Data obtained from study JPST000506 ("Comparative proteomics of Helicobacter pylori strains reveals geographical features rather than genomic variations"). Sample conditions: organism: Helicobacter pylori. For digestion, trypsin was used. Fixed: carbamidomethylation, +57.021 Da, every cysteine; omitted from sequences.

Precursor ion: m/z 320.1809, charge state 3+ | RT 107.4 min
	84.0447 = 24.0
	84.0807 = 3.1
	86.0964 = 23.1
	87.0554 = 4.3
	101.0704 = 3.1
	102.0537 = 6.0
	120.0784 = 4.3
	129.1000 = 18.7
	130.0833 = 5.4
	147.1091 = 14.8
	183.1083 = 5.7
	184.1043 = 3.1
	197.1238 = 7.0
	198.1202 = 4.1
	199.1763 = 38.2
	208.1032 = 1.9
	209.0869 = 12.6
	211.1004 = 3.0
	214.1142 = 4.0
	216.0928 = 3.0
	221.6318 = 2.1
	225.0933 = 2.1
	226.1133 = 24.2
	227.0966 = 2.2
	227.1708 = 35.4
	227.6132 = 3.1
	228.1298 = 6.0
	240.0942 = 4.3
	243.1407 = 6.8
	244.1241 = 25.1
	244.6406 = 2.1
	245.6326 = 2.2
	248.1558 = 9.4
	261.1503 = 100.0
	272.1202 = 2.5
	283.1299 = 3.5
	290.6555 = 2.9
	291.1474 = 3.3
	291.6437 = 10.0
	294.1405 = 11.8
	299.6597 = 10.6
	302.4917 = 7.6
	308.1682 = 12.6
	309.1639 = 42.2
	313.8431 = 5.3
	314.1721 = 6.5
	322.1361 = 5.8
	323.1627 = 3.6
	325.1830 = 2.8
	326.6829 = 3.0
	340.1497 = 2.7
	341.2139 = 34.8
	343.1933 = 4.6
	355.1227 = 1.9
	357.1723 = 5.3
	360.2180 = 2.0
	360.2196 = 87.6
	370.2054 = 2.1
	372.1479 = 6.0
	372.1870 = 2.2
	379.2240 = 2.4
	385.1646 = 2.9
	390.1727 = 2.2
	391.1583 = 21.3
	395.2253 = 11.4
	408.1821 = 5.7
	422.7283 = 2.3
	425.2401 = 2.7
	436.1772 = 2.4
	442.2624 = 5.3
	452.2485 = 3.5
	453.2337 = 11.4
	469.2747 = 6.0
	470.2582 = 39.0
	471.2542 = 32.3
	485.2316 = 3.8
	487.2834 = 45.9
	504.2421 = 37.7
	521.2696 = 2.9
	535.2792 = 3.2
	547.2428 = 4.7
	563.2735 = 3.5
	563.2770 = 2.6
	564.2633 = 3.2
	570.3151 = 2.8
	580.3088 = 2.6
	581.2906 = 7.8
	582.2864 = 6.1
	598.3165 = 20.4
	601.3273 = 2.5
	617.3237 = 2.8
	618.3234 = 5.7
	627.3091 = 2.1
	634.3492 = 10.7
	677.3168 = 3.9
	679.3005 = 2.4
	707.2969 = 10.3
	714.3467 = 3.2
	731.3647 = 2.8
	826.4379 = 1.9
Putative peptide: LLNEQVNK as its M+1 isotope
Confidence: 0.80
Alternatives: anything else (prob. 0.20)
Observed mass: 957.521 Da (M+1 peak)
Fragment annotation: 261.1503 -> y2, 360.2196 -> y3, 309.1639 -> y5++, 470.2582 -> b4, 199.1763 -> a2, 227.1708 -> b2, 341.2139 -> b3, 471.2542 -> y4-NH3, 244.1241 -> y2-NH3, 84.0447 -> imm. E-H2O, 86.0964 -> imm. L/I, 598.3165 -> b5, 129.1000 -> y1-H2O, 147.1091 -> y1, 453.2337 -> b4-NH3, 581.2906 -> b5-NH3, 314.1721 -> precursor-NH3+++, 372.1479 -> internal NEQ, 102.0537 -> imm. E, 618.3234 -> y5 isotope, 130.0833 -> y1-NH3, 313.8431 -> precursor-H2O+++, 357.1723 -> internal LNE, 442.2624 -> a4, 343.1933 -> y3-NH3, 87.0554 -> imm. N, 485.2316 -> internal LNEQ, 452.2485 -> b4-H2O, 714.3467 -> y6-NH3, 101.0704 -> imm. Q, 84.0807 -> imm. K-NH3, 731.3647 -> y6, 617.3237 -> y5, 580.3088 -> b5-H2O, 422.7283 -> y7++, 244.6406 -> y4++, 826.4379 -> y7-H2O